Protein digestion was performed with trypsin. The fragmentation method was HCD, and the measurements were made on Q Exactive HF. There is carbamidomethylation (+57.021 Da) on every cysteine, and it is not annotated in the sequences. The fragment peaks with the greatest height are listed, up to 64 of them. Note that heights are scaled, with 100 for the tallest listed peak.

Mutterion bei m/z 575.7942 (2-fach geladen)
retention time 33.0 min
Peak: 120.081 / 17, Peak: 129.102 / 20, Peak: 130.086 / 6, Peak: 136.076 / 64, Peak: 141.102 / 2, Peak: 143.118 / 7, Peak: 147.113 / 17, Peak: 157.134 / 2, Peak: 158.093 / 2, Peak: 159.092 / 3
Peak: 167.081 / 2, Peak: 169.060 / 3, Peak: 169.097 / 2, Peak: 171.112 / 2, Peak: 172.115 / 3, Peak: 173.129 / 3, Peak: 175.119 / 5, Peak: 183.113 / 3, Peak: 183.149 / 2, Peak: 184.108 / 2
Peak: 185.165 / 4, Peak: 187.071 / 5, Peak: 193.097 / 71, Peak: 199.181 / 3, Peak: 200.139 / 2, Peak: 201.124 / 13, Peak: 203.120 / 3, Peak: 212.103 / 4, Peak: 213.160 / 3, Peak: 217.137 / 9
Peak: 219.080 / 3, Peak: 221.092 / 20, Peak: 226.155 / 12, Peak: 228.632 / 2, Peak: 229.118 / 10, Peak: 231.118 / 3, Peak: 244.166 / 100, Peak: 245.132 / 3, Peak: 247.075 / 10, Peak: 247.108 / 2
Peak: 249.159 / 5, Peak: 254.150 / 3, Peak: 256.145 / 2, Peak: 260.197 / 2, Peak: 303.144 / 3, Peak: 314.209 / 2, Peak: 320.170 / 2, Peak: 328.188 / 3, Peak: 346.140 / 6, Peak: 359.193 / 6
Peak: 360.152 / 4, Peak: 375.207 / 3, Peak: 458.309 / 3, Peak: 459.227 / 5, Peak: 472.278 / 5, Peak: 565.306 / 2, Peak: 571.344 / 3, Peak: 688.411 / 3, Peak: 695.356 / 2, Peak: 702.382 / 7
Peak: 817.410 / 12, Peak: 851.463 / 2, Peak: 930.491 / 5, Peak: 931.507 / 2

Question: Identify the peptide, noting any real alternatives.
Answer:
- GYIDMVIDPK (99%)

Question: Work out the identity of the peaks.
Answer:
  147.113 y_1
  244.166 y_2
  359.193 y_3
  472.278 y_4
  571.344 y_5
  702.382 y_6
  817.410 y_7
  930.491 y_8
  221.092 b_2
  129.102 y_1-H2O
  130.086 y_1-NH3
  226.155 y_2-H2O
  193.097 a_2
  185.165 VI-CO internal
  201.124 ID-CO internal
  203.120 MV-CO internal
  213.160 VI internal
  219.080 DM-CO internal
  229.118 ID internal
  231.118 MV internal
  247.075 DM internal
  328.188 VID internal
  346.140 DMV internal
  459.227 IDMV internal
  136.076 immonium Y